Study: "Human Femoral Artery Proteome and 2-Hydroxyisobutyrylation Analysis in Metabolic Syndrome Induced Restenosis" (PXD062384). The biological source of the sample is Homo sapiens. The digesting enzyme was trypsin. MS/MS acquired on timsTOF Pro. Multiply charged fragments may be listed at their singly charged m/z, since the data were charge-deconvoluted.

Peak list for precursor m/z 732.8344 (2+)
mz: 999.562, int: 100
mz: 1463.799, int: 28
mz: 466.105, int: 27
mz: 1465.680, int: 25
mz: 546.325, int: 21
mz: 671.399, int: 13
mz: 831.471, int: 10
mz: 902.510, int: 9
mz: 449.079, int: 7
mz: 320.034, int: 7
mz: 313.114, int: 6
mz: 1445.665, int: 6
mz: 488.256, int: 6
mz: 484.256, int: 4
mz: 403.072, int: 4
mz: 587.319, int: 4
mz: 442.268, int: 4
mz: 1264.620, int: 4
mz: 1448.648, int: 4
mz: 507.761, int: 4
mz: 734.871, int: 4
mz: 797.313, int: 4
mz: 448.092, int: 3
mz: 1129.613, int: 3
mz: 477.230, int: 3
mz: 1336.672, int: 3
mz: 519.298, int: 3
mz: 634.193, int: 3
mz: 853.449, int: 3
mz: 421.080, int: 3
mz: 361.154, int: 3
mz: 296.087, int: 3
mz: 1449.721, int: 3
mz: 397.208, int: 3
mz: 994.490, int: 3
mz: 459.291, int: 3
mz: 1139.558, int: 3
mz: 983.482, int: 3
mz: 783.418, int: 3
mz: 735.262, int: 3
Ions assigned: y4 459.291, y5 546.325, y7 831.471, y8 902.510, y9 999.562, b3 466.105, b5 634.193, y4-17 442.268, b2-17 320.034, b3-18 448.092, b3-17 449.079, int EPAV 397.208
Leading candidate: C[Cysteinyl]NEPAVWSQLAK (possible)
Precursor neutral mass: 1463.654 Da